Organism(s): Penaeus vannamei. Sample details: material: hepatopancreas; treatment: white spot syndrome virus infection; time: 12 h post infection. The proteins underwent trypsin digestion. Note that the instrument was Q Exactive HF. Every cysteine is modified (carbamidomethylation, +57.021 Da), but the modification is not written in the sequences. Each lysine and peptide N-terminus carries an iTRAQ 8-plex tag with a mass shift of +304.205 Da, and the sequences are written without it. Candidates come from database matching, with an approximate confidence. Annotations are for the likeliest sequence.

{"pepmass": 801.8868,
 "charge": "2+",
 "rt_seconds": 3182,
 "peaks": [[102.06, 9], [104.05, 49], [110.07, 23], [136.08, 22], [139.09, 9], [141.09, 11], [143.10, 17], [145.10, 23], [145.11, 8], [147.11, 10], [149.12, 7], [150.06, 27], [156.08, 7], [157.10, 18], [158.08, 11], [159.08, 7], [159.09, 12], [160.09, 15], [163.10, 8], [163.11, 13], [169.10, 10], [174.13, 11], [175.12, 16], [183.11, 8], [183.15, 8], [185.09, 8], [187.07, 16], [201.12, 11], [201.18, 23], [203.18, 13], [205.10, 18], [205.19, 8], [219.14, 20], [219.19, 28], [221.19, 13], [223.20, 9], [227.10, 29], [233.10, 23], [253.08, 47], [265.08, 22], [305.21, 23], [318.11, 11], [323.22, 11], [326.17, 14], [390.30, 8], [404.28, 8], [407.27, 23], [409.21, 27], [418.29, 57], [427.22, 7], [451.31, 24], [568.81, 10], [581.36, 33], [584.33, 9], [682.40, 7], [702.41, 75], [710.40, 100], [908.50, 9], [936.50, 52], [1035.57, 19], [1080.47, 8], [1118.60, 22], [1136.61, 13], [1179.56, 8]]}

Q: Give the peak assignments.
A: imm(E) 102.06, imm(M) 104.05, imm(Y) 136.08, y1 150.06, y2 265.08, y3-H2O 318.11, internal PEV 326.17, a1 390.30, b1 418.29, internal PEVT 427.22, b2 581.36, a3 682.40, b3 710.40, a5 908.50, b5 936.50, b6 1035.57, b7-H2O 1118.60, b7 1136.61

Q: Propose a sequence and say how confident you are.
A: LYEPEVTMADM
Estimated confidence: confident